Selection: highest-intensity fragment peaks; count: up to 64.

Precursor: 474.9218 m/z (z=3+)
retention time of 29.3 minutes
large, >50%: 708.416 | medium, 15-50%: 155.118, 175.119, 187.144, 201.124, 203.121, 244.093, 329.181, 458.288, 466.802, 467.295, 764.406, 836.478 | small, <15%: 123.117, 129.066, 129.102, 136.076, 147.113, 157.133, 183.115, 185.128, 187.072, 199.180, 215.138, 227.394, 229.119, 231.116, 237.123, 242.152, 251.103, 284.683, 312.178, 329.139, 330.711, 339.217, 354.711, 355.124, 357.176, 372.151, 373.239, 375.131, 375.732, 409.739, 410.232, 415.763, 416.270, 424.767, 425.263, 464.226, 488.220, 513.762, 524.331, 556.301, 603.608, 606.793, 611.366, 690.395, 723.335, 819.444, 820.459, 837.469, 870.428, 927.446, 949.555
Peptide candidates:
* VMGADIQPSVLHR | 0.99
Share of listed intensity explained: 43%
Species: Escherichia coli
Precursor neutral mass: 1421.744 Da
Termini: one end was not made by the enzyme
Order not shown by the fragments: V1-M2, G3-D5
Peak identities:
175.119	y1
203.121	a2
231.116	b2
244.093	internal-GAD
312.178	y2
354.711	y6 2+
357.176	internal-DIQ
375.131	internal-MGAD
409.739	y7-H2O 2+
410.232	y7-NH3 2+
425.263	y3
524.331	y4
611.366	y5
708.416	y6
819.444	y7-NH3
836.478	y7
949.555	y8

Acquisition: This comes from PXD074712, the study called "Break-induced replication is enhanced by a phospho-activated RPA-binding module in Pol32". Species listed for the study: Escherichia coli and Saccharomyces cerevisiae. The sample: material: recombinant Trx-Pol32 RBM (aa 248-264) fusion protein expressed in E. coli; treatment: in vitro kinase reaction with TAP-tagged Cka2. Proteolysis: trypsin. Peptides were fragmented with HCD and the spectra were recorded on Orbitrap Exploris 480.